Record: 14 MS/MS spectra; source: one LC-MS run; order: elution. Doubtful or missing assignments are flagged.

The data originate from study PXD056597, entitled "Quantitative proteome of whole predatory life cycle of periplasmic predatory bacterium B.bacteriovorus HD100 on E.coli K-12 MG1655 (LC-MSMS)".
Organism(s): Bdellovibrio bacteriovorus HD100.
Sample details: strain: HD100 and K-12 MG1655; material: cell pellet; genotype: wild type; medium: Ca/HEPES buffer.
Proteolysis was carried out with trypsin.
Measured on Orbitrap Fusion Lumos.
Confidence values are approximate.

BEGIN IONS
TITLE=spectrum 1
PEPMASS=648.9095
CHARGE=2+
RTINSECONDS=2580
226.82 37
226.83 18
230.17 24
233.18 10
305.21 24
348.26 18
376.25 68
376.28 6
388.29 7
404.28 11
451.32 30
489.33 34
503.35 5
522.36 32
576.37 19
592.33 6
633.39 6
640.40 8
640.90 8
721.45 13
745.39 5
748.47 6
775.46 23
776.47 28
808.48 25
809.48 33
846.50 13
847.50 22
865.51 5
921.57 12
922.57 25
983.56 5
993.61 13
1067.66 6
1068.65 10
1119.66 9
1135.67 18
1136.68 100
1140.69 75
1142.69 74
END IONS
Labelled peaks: 376.25 b1, 489.33 b2, 522.36 y2, 451.32 y1, 808.48 y5, 305.21 tag ion, 775.46 b5, 576.37 b3, 348.26 a1, 721.45 y4, 846.50 b6, 921.57 y6, 633.39 y3-NH3
Rank 1: [+304.2071]-AISAQAK[+304.2071] - very strong, 98%
Calculated mass: 1295.8058 Da

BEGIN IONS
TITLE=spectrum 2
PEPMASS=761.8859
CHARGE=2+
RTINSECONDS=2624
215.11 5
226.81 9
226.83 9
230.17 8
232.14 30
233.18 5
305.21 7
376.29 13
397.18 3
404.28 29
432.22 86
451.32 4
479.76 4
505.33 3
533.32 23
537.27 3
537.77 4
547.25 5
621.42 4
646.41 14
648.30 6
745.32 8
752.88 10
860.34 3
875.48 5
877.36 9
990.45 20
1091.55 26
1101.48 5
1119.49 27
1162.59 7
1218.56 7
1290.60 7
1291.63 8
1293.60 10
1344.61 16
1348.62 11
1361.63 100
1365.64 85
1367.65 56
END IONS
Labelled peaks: 432.22 y4, 232.14 y2, 404.28 b1, 1119.49 y10, 1091.55 b7, 533.32 b2, 990.45 y9, 646.41 b3, 376.29 a1, 752.88 precursor-H2O 2+, 877.36 y8, 1291.63 b9, 745.32 y7-NH3, 1162.59 b8, 305.21 tag ion, 648.30 y6, 875.48 b5, 547.25 y5, 1101.48 y10-H2O, 215.11 y2-NH3, 505.33 a2, 860.34 y8-NH3
Rank 1: [+304.2071]-VEIDNTDAEGR - very strong, 99%
Calculated mass: 1521.7596 Da

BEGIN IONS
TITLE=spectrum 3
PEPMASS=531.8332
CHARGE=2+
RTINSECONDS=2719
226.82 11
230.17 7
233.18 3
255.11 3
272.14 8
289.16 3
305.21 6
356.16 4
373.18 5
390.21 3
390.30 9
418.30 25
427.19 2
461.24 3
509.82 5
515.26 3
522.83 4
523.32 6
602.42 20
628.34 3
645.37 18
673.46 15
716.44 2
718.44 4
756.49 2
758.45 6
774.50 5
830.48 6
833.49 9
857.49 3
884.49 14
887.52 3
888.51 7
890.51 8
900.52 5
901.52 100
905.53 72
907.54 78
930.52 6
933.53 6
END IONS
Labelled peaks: 418.30 b1, 602.42 b3, 645.37 y6, 673.46 b4, 390.30 a1, 272.14 y2-NH3, 523.32 precursor-NH3 2+, 305.21 tag ion, 373.18 y3-NH3, 774.50 b5, 522.83 precursor-H2O 2+, 289.16 y2, 461.24 y4, 390.21 y3, 628.34 y6-NH3, 515.26 y5-NH3, 756.49 b5-H2O
Rank 1: [+304.2071]-IIAATNR - weak, 60%; else [+304.2071]-LIAATNR - very weak, 35%
I/L variants: identical fragment masses.

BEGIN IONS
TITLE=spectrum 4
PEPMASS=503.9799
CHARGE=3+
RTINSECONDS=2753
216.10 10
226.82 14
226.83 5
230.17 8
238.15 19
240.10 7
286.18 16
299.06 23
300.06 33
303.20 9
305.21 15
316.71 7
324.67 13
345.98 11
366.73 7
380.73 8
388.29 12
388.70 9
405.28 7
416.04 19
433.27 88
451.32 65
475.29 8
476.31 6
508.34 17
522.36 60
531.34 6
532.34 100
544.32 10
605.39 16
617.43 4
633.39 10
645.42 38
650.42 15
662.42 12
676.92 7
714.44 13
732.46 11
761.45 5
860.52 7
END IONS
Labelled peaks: 532.34 b2, 433.27 b1, 451.32 y1, 522.36 y2, 645.42 b3, 650.42 y3, 305.21 tag ion, 714.44 b4-H2O, 732.46 b4, 216.10 internal SQ, 633.39 y3-NH3, 405.28 a1, 860.52 b5, 761.45 y4-NH3, 617.43 a3
Rank 1: [+304.2071]-QVLSQQAK[+304.2071] - very strong, 99%
Calculated mass: 1508.9172 Da

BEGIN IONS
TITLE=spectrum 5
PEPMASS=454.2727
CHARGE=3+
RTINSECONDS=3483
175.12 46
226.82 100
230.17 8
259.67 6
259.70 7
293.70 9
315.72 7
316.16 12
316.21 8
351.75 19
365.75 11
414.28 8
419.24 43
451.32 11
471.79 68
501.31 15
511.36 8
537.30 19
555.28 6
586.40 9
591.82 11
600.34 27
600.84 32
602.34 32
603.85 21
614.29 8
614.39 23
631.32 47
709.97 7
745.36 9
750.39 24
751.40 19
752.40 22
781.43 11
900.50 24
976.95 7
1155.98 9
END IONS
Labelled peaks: 471.79 b6 2+, 631.32 y5, 175.12 y1, 419.24 y3, 900.50 y8, 614.39 b3-NH3, 537.30 b7 2+, 501.31 b2-NH3, 316.16 y5 2+, 365.75 b4 2+, 614.29 y5-NH3, 414.28 b5 2+, 316.21 b3 2+, 259.67 b2 2+
Rank 1: [+304.2071]-RGIVPDMIR - very strong, 99%
Calculated mass: 1359.7981 Da

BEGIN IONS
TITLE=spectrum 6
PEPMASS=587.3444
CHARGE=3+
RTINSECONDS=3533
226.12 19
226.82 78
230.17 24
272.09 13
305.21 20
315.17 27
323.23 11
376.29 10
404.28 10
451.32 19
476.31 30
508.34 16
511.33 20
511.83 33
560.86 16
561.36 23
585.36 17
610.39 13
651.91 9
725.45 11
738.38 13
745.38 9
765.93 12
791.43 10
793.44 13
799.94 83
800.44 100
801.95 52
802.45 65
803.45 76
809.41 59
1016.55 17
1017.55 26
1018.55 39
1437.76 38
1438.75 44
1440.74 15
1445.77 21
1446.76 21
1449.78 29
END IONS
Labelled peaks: 809.41 y7, 511.83 b4 2+, 476.31 b3 2+, 305.21 tag ion, 585.36 b5 2+, 738.38 y6, 404.28 b1, 376.29 a1
Rank 1: [+304.2071]-VK[+304.2071]DAFLSSER - strong, 90%
Calculated mass: 1759.0125 Da

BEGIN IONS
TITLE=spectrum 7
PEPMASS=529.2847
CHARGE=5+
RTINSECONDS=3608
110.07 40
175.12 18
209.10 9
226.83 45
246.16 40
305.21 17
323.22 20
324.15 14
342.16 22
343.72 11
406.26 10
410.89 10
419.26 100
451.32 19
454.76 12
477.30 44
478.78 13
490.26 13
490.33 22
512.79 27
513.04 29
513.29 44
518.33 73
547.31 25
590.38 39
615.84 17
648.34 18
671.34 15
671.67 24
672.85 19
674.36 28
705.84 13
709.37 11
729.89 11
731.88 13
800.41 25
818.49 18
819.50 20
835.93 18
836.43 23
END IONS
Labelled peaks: 419.26 b1, 518.33 b2, 513.29 b7-H2O 2+, 110.07 imm H, 246.16 y2, 674.36 y8 2+, 800.41 y10 2+, 671.67 y14 3+ isotope, 836.43 y11 2+ isotope, 490.33 a2, 342.16 internal GFH, 175.12 y1, 835.93 y11 2+, 648.34 b9 2+, 305.21 tag ion, 671.34 y14 3+, 731.88 y9 2+, 454.76 y5 2+, 209.10 internal HA
Rank 1: [+304.2071]-NVLGFHAHDYYLK[+304.2071]DDAR - very strong, 99%
Calculated mass: 2641.3898 Da

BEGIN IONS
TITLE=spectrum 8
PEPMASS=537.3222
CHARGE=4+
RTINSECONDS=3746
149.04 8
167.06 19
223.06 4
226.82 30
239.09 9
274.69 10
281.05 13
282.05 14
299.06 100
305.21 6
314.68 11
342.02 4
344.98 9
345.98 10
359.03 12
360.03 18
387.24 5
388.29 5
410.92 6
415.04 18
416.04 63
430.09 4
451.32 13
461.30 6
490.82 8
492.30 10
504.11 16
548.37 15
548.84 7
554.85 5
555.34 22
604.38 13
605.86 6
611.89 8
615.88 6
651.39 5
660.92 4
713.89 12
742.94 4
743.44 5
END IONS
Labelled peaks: 555.34 b5 2+, 548.37 y2, 451.32 y1, 274.69 y2 2+, 611.89 b6 2+, 490.82 b4 2+, 305.21 tag ion, 461.30 b2, 743.44 b8 2+ isotope, 742.94 b8 2+
Rank 1: [+304.2071]-GVSK[+304.2071]EIFDNPK[+304.2071] - very strong, 99%
Calculated mass: 2145.2615 Da

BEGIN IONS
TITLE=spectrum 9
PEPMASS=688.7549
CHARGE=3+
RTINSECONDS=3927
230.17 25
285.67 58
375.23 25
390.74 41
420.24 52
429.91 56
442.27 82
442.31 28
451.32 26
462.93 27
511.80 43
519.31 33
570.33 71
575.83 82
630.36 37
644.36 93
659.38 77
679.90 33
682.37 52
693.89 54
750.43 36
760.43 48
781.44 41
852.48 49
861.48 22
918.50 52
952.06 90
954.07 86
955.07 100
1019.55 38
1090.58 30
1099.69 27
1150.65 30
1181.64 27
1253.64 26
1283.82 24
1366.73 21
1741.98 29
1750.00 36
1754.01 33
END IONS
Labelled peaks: 420.24 b1, 682.37 b3, 852.48 b5, 781.44 b4, 519.31 b2, 442.31 y2 2+, 1181.64 b8, 1099.69 y4, 451.32 y1, 1283.82 y6
Rank 1: [+304.2071]-DVYVAITDK[+304.2071]K[+304.2071] - very strong, 99%
Calculated mass: 2063.2448 Da
Likely interfering peptide: [+304.2071]-HQPLLEQHVLYATGTTGNLISR, 4+, precursor 688.88. Ions: 375.23 y3, 570.33 b2, 659.38 y6, 760.43 y7, 861.48 y8, 918.50 y9, 1019.55 y10, 1090.58 y11, 1150.65 b7, 1253.64 y12, 1366.73 y13

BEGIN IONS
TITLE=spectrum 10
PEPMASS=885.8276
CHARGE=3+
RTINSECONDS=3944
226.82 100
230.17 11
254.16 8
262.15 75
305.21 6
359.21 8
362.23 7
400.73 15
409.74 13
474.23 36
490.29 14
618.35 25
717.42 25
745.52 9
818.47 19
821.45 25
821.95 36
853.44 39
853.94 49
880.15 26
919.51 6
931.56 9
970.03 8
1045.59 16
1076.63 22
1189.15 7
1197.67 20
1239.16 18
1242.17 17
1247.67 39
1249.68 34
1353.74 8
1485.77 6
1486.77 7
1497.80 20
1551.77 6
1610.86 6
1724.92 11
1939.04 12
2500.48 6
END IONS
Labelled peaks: 262.15 y2, 474.23 y4, 880.15 precursor-NH3 3+, 618.35 b3, 717.42 b4, 1076.63 y7, 1497.80 y11, 1197.67 b17 2+, 818.47 b5, 1045.59 b7, 490.29 b2, 1939.04 y15, 1724.92 y13, 931.56 b6, 970.03 y15 2+, 1353.74 y9, 362.23 b1, 1189.15 b17-NH3 2+, 919.51 y14 2+, 1610.86 y12, 305.21 tag ion
Rank 1: [+304.2071]-GQQVTLNLGSNYGLK[+304.2071]PDSR - very strong, 99%
Calculated mass: 2654.4637 Da

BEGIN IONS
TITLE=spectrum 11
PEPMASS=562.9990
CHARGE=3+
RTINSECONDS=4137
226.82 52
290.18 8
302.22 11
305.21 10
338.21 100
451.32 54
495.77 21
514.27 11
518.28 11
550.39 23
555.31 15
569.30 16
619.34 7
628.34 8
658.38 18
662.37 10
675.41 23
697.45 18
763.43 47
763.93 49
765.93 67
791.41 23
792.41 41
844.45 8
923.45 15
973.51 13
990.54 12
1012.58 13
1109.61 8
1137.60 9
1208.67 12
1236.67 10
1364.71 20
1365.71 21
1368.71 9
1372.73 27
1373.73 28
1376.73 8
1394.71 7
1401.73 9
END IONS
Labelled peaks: 338.21 b3 2+, 451.32 y1, 550.39 y2, 675.41 b3, 495.77 b5 2+, 697.45 y3, 658.38 b3-NH3, 569.30 b6 2+, 555.31 y6-H2O 2+, 1012.58 y5, 973.51 b5-NH3, 990.54 b5, 1208.67 y7-H2O, 1236.67 b7, 305.21 tag ion, 1137.60 b6, 1109.61 a6
Rank 1: [+304.2071]-RVDWEFVK[+304.2071] - very strong, 99%
Calculated mass: 1685.9750 Da

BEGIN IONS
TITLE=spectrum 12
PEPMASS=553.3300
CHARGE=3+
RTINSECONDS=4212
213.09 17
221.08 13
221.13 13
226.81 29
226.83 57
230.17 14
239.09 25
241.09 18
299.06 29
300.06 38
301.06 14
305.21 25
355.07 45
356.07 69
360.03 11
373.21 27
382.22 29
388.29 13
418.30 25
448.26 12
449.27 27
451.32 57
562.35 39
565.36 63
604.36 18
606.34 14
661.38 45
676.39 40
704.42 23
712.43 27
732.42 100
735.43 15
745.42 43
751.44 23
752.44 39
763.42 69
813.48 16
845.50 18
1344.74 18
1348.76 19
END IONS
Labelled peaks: 732.42 b5, 565.36 y2, 451.32 y1, 661.38 b4, 712.43 y3, 418.30 b1, 305.21 tag ion, 704.42 a5, 845.50 b6, 604.36 b3, 813.48 y4
Rank 1: [+304.2071]-IADGAITFNK[+304.2071] - very strong, 99%
Calculated mass: 1656.9696 Da

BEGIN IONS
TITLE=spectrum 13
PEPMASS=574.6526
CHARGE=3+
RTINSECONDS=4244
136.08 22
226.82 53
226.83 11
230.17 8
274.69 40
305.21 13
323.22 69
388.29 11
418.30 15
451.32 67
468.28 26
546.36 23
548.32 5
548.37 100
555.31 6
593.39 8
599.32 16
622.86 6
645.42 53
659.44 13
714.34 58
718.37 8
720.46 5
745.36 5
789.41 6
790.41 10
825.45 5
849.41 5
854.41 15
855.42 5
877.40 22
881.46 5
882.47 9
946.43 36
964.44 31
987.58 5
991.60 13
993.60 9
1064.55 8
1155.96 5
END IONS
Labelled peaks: 548.37 y2, 323.22 y3 2+, 451.32 y1, 714.34 b3, 645.42 y3, 274.69 y2 2+, 946.43 b5-H2O, 964.44 b5, 468.28 b1, 877.40 b4, 136.08 imm Y, 599.32 b2, 305.21 tag ion, 849.41 a4
Rank 1: [+304.2071]-YMDYSLPPK[+304.2071] - very strong, 99%
Calculated mass: 1720.9355 Da

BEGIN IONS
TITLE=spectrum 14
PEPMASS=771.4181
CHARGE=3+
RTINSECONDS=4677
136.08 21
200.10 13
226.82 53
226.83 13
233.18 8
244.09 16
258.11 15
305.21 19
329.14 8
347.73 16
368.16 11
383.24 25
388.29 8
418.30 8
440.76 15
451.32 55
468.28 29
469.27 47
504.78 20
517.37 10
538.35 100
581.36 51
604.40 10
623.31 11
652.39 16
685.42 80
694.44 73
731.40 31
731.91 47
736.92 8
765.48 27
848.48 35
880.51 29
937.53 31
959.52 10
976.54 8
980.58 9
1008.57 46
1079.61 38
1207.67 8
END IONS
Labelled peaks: 538.35 y2, 685.42 y3, 694.44 b3, 451.32 y1, 581.36 b2, 1008.57 b7, 1079.61 b8, 848.48 y4, 937.53 b6, 468.28 b1, 880.51 b5, 765.48 b4, 136.08 imm Y, 305.21 tag ion, 244.09 internal ADG, 258.11 internal QE, 200.10 internal AQ, 959.52 y5-NH3, 980.58 a7, 329.14 internal AQE, 1207.67 b9, 976.54 y5
Rank 1: [+304.2071]-YLLADGAAQEQYFSK[+304.2071] - very strong, 99%
Calculated mass: 2311.2345 Da